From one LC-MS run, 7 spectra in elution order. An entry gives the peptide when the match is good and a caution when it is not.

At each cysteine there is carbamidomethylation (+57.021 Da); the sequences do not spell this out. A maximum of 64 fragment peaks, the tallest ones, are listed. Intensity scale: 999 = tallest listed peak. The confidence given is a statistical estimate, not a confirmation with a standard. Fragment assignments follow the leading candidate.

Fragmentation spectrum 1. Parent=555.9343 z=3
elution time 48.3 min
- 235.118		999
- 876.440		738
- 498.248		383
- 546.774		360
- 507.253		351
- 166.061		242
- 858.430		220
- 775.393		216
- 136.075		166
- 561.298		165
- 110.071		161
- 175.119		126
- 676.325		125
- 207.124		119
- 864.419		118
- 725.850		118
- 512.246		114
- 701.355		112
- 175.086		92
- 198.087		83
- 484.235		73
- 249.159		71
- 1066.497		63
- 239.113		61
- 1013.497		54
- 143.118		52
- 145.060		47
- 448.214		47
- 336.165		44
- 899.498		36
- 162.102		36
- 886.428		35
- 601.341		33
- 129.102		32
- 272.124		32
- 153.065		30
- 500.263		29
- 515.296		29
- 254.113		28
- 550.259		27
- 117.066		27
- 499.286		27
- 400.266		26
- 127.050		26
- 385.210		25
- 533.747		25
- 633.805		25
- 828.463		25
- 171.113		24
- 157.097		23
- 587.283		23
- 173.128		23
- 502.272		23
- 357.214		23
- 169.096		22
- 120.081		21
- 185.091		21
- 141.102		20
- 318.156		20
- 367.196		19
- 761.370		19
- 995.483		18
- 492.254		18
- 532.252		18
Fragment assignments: 117.07 a2+ | 127.05 b2-H2O+ | 129.10 y1-H2O+ | 136.08 imm(Y) | 145.06 b2+ | 198.09 b3-H2O+ | 400.27 y3+ | 484.24 y12+++ | 515.30 y4+ | 533.75 y8++ | 550.26 prec-NH3+++ | 633.81 y10++ | 701.36 y6+ | 725.85 y12++ | 761.37 y13++ | 864.42 y7+ | 1066.50 y8+
Rank 1: GSAPSSIW[Oxidation]YGEDRPK
Probability correct: 0.40
Runners-up: something unlisted, probability 0.60

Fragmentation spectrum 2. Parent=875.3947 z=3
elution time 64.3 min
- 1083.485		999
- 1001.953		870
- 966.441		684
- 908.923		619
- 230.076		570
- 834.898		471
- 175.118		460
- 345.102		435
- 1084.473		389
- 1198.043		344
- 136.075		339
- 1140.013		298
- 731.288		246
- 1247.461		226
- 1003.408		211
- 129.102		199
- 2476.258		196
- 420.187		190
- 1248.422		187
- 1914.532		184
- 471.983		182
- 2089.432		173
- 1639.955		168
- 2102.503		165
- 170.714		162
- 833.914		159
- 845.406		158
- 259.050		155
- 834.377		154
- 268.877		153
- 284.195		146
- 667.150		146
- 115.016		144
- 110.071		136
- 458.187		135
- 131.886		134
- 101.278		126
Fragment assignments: 110.07 imm(H) | 136.08 imm(Y) | 175.12 y1+ | 230.08 b2+ | 345.10 b3+ | 458.19 b4+ | 908.92 y17++ | 966.44 y18++ | 1001.95 y19++ | 1083.49 y20++
Rank 1: NDDLYADGAGVYRDEEGSEVVHGR with an M+1 precursor
Probability correct: 0.90
Source protein: HTH OST-type domain-containing protein (AXG93_3802s1050, A0A176VIK3)

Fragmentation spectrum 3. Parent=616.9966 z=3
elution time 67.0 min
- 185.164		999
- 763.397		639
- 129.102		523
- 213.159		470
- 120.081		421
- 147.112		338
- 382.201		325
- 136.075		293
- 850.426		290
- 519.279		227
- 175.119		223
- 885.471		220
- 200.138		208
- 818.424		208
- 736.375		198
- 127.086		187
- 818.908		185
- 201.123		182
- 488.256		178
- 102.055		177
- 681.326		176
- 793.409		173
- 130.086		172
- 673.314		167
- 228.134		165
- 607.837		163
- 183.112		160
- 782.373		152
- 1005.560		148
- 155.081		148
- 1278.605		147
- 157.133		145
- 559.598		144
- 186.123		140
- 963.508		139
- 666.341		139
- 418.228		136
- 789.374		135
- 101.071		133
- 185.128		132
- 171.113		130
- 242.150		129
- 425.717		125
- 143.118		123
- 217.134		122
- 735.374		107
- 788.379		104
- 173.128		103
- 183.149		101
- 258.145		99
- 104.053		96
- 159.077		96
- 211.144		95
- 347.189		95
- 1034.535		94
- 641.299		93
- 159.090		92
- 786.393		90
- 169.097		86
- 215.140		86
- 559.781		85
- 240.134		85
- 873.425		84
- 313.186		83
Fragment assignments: 102.06 imm(E) | 120.08 imm(F) | 129.10 y1-H2O+ | 130.09 y1-NH3+ | 143.12 int. VA-CO | 147.11 y1+ | 157.13 int. AL-CO | 159.08 int. AS | 171.11 int. VA | 173.13 int. LS-CO | 183.11 int. LS-H2O | 185.13 int. AL | 185.16 a2+ | 200.14 int. AK | 201.12 int. LS | 213.16 b2+ | 258.15 y2-H2O+ | 347.19 y3+ | 382.20 y7++ | 418.23 y4+ | 425.72 y8++ | 519.28 y5+ | 666.34 y6+ | 763.40 y7+ | 818.42 y16++ | 850.43 y8+ | 885.47 b9+ | 963.51 y9+ | 1034.54 y10+ | 1278.61 y12+
Rank 1: LVASAKDEALSPFTAAEK with an M+1 precursor
Probability correct: 0.99
Source protein: Replication factor C subunit 1 (AXG93_4697s1070, A0A176VQ97)

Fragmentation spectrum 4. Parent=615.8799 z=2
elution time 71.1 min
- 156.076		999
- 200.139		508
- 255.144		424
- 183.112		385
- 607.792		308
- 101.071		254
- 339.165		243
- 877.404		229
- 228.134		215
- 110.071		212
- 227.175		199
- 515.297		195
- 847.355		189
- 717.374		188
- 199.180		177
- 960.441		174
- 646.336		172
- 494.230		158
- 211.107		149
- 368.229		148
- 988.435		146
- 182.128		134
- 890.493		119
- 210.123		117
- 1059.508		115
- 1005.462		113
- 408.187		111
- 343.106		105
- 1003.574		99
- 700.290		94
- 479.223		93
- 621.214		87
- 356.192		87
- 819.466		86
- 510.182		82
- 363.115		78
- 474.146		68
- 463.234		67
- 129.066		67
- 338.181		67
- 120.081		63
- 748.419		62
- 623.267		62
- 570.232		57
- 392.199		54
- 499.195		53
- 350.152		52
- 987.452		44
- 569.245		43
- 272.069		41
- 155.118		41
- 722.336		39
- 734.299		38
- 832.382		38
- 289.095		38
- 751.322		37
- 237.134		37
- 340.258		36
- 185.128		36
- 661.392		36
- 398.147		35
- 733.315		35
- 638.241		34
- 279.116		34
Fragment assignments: 199.18 a2+ | 227.18 b2+ | 340.26 b3+ | 661.39 y7+ | 748.42 y8+ | 819.47 y9+ | 890.49 y10+ | 1003.57 y11+
Rank 1: ILLAASGSVASIK with an M+1 precursor
Probability correct: 0.65
Runners-up: something unlisted, probability 0.35

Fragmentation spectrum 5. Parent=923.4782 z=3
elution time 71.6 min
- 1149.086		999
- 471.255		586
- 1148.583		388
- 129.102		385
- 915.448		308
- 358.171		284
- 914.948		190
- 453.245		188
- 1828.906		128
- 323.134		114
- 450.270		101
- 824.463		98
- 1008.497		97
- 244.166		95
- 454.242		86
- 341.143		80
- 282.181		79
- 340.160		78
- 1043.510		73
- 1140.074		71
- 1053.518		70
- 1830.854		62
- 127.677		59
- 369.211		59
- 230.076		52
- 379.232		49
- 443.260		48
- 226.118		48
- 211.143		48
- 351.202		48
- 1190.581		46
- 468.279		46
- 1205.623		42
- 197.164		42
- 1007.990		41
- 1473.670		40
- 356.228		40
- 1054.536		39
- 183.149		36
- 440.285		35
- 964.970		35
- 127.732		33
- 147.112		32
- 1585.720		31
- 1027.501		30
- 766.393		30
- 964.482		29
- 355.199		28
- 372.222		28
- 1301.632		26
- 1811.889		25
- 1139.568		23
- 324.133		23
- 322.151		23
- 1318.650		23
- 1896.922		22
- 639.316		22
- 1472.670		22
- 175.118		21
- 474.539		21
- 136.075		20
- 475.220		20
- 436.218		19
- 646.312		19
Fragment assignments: 129.10 y1-H2O+ | 147.11 y1+ | 183.15 int. IP-CO | 211.14 int. IP | 226.12 int. QP | 230.08 b2+ | 244.17 y2+ | 282.18 int. PIA | 340.16 b3-H2O+ | 341.14 b3-NH3+ | 355.20 y3-NH3+ | 356.23 int. NKI | 358.17 b3+ | 369.21 int. PIAS | 372.22 y3+ | 443.26 a4+ | 453.25 b4-H2O+ | 468.28 int. PIASV | 471.26 b4+ | 824.46 y8+ | 914.95 y18++ | 915.45 y18++ 13C | 964.48 y19++ | 1007.99 y20++ | 1008.50 y20++ 13C | 1043.51 y21++ | 1053.52 y11+ | 1139.57 y23-H2O++ | 1140.07 y23-NH3++ | 1148.58 y23++ | 1149.09 y23++ 13C | 1190.58 y12+ | 1301.63 y13-NH3+ | 1318.65 y13+ | 1811.89 y18-NH3+ | 1828.91 y18+
Rank 1: DNKIPIASVPGENIQHGGDGGPLQQPK with an M+2 precursor
Probability correct: 0.99

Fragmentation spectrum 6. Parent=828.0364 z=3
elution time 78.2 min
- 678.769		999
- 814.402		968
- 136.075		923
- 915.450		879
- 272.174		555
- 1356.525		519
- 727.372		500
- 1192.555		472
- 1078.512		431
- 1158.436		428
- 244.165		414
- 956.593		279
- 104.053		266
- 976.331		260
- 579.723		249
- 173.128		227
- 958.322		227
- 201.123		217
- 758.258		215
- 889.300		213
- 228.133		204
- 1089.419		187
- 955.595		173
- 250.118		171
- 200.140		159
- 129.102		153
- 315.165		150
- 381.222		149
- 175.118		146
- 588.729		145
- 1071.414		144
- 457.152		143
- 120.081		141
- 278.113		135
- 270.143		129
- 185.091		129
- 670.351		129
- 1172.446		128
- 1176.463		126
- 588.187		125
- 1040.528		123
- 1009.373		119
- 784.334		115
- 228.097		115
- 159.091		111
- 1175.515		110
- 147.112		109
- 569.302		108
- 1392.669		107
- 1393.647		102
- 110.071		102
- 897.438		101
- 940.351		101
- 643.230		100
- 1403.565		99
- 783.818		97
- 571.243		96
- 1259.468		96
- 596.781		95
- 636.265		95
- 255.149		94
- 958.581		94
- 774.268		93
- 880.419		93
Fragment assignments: 104.05 imm(M) | 110.07 imm(H) | 129.10 y1-H2O+ | 136.08 imm(Y) | 147.11 y1+ | 159.09 imm(W) | 173.13 int. SI-CO | 200.14 int. IN-CO | 201.12 int. SI | 228.13 int. IN | 244.17 y2+ | 250.12 int. NY-CO | 278.11 int. NY | 315.17 int. SIN | 381.22 y3+ | 457.15 int. PDDE | 569.30 y5+ | 596.78 y11++ | 643.23 int. PDDEW | 670.35 y6+ | 727.37 y7+ | 758.26 int. PDDEWD | 774.27 b6+ | 814.40 y8+ | 889.30 b7+ | 897.44 y9-H2O+ | 915.45 y9+ | 958.32 b8-H2O+ | 976.33 b8+ | 1071.41 b9-H2O+ | 1078.51 y10+ | 1089.42 b9+ | 1158.44 b10-H2O+ | 1175.52 y21++ | 1192.56 y11+ | 1392.67 y13+ | 1403.57 b12+
Rank 1: MPDDEWDSISINYTSGTTSHPK with an M+1 precursor
Probability correct: 0.99

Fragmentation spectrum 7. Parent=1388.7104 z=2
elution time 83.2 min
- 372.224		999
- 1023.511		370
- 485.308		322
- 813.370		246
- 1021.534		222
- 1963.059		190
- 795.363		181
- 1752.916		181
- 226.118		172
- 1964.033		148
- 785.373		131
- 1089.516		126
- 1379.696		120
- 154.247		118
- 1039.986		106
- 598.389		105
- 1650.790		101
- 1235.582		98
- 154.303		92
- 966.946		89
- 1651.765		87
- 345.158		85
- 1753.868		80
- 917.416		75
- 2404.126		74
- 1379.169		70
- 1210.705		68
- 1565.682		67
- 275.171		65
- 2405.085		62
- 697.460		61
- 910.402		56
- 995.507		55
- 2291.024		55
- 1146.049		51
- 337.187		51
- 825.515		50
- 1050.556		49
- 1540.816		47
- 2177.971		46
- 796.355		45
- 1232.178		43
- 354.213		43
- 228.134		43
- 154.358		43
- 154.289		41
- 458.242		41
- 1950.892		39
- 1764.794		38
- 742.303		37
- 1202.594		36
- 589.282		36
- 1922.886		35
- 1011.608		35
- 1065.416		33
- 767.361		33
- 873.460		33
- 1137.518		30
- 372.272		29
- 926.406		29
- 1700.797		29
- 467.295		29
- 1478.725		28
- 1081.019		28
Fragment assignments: 226.12 int. PQ | 228.13 int. VQ | 275.17 y2+ | 345.16 b3+ | 354.21 y3-H2O+ | 372.22 y3+ | 458.24 b4+ | 467.30 y4-H2O+ | 485.31 y4+ | 589.28 b5+ | 598.39 y5+ | 697.46 y6+ | 785.37 a7+ | 795.36 b7-H2O+ | 813.37 b7+ | 825.52 y7+ | 917.42 b17-H2O++ | 926.41 b17++ | 966.95 b18-H2O++ | 995.51 a9+ | 1011.61 y9+ | 1023.51 b9+ | 1039.99 b19++ | 1050.56 y19++ | 1081.02 b20-NH3++ | 1089.52 b20++ | 1146.05 b21++ | 1202.59 b22++ | 1210.71 y11+ | 1235.58 b11+ | 1379.70 prec-NH3++ | 1540.82 y14+ | 1565.68 b14+ | 1752.92 y16+ | 1764.79 b16+ | 1950.89 b18+ | 1963.06 y18+
Rank 1: AICIMSHPIPDTNDAQSVQVILPQK with an M+1 precursor
Probability correct: 0.99
Source protein: Guanosine nucleotide diphosphate dissociation inhibitor (AXG93_4620s1770, A0A176VYM0)

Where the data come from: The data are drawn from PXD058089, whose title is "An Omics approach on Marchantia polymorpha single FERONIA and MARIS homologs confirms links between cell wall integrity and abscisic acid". Taxon: Marchantia polymorpha. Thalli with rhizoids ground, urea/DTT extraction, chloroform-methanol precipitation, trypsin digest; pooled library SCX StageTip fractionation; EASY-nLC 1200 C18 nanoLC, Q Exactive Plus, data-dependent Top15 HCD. The protein sample was treated with trypsin for digestion. Fragment spectra were generated by HCD and measured on Q Exactive Plus.